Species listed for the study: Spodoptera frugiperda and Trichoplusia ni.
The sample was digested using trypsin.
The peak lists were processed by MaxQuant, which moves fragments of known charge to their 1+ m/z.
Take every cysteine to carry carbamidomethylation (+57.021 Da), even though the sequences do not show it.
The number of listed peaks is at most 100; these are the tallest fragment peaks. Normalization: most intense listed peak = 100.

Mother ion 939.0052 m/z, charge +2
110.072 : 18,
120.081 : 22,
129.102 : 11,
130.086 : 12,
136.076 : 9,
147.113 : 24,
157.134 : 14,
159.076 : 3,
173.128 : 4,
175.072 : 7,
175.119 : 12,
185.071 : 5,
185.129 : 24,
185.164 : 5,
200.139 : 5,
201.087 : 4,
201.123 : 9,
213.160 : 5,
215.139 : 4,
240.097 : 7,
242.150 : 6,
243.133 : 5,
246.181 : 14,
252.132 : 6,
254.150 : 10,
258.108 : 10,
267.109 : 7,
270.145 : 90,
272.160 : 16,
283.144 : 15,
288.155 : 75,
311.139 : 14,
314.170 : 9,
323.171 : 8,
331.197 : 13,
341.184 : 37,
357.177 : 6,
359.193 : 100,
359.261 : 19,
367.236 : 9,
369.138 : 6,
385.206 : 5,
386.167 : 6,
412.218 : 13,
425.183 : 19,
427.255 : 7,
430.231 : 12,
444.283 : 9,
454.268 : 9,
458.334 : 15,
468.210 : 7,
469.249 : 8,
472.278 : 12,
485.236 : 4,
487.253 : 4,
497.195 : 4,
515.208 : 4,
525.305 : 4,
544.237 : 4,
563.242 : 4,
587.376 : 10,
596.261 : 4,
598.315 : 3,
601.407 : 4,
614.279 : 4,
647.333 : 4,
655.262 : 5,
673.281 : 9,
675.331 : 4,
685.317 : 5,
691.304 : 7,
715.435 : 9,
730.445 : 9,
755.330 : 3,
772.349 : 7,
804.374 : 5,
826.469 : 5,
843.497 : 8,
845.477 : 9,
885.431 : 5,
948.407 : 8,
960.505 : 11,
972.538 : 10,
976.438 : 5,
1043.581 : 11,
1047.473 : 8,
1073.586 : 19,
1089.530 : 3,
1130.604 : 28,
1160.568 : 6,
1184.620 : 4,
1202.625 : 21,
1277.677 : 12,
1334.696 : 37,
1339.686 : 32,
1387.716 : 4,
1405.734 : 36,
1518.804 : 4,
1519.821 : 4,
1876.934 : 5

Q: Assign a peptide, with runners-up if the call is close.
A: SSLAIAGFSAEQQEVLVK
Confidence: 0.99
Competing matches: n/a

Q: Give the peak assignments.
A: y1 +K = 147.113, y2 +V = 246.181, y4 +VL = 458.334, y5 +E = 587.376, y6 +Q = 715.435, y7 +Q = 843.497, y8 +E = 972.538, y9 +A = 1043.581, y10 +S = 1130.604, y11 +F = 1277.677, y12 +G = 1334.696, y13 +A = 1405.734, y14 +I = 1518.804, b2 +SS = 175.072, b3 +L = 288.155, b4 +A = 359.193, b5 +I = 472.278, y1-H2O = 129.102, y1-NH3 = 130.086, y7-NH3 = 826.469, y13-H2O = 1387.716, b3-H2O = 270.145, b4-H2O = 341.184, b5-H2O = 454.268, b6-H2O = 525.305, a4 = 331.197, a5 = 444.283, int LA-CO = 157.134, int SA = 159.076, int SL-CO = 173.128, int LA = 185.129, int VL-CO = 185.164, int AE = 201.087, int SL = 201.123, int VL = 213.160, int EQ-H2O = 240.097, int IAG = 242.150, int SLA-H2O = 254.150, int EQ = 258.108, int SLA = 272.160, int QEV = 357.177, int EQQ = 386.167, int QQEV = 485.236, int EQQE = 515.208, imm F = 120.081

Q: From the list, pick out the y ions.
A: y1, y2, y4, y5, y6, y7, y8, y9, y10, y11, y12, y13 and y14.